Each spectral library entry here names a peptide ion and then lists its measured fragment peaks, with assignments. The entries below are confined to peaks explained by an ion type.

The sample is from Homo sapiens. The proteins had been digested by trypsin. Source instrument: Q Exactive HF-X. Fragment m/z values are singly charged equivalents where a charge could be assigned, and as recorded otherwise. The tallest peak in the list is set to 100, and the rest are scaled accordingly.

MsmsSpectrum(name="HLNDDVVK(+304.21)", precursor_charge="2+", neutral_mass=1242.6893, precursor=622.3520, peakList=[(110.072, 100, "H immonium"), (223.156, 68, "a2+"), (228.135, 2, "int(LN)"), (230.078, 4, "int(ND)"), (251.150, 51, "b2+"), (305.215, 12, "whole tag"), (343.162, 2, "int(LND)"), (345.105, 5, "int(NDD)"), (347.183, 10, "b3-H2O+"), (348.167, 3, "b3-NH3+"), (365.194, 2, "b3+"), (444.174, 3, "int(NDDV)"), (451.320, 36, "y1+"), (480.220, 5, "b4+"), (550.389, 18, "y2+"), (577.237, 2, "b5-H2O+"), (578.220, 2, "b5-NH3+"), (595.248, 8, "b5+"), (649.457, 9, "y3+"), (666.320, 5, "a6+"), (677.289, 2, "b6-NH3+"), (694.315, 7, "b6+"), (764.485, 5, "y4+"), (793.382, 2, "b7+"), (879.513, 5, "y5+"), (993.554, 11, "y6+"), (1106.637, 4, "y7+")])
Match confidence: 99%

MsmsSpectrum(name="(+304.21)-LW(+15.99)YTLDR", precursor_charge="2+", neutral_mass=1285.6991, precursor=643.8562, peakList=[(112.087, 10, "R-NH3 immonium"), (136.076, 29, "Y immonium"), (158.093, 15, "y1-NH3+"), (175.119, 100, "y1+"), (273.119, 11, "y2-NH3+"), (290.146, 5, "y2+"), (305.214, 18, "whole tag"), (386.203, 3, "y3-NH3+"), (390.304, 13, "a1+"), (403.231, 4, "y3+"), (418.299, 33, "b1+"), (449.182, 12, "int(W(+15.99)YT-H2O)"), (467.193, 6, "int(W(+15.99)YT)"), (504.278, 4, "y4+"), (620.373, 21, "b2+"), (667.342, 4, "y5+"), (755.443, 5, "a3+"), (783.439, 10, "b3+"), (869.415, 8, "y6+"), (884.484, 6, "b4+"), (1286.706, 20, "parent+")])
Match confidence: 90%

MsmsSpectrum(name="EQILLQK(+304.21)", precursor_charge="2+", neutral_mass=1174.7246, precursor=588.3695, peakList=[(199.181, 19, "int(IL-CO)"), (214.155, 4, "int(QI-CO)"), (227.175, 14, "int(IL)"), (230.114, 5, "a2+"), (240.098, 67, "b2-H2O+"), (241.082, 16, "b2-NH3+"), (242.150, 6, "int(QI)"), (258.109, 100, "b2+"), (305.214, 12, "whole tag"), (343.198, 2, "a3+"), (353.182, 39, "b3-H2O+"), (354.166, 3, "b3-NH3+"), (355.234, 2, "int(QIL)"), (371.193, 28, "b3+"), (451.321, 56, "y1+"), (466.266, 2, "b4-H2O+"), (484.277, 3, "b4+"), (561.369, 9, "y2-H2O+"), (562.353, 24, "y2-NH3+"), (579.380, 42, "y2+"), (692.464, 34, "y3+"), (805.548, 15, "y4+"), (918.632, 3, "y5+")])
Match confidence: 85%
Not ruled out: EQLLLQK(+304.21) (15%)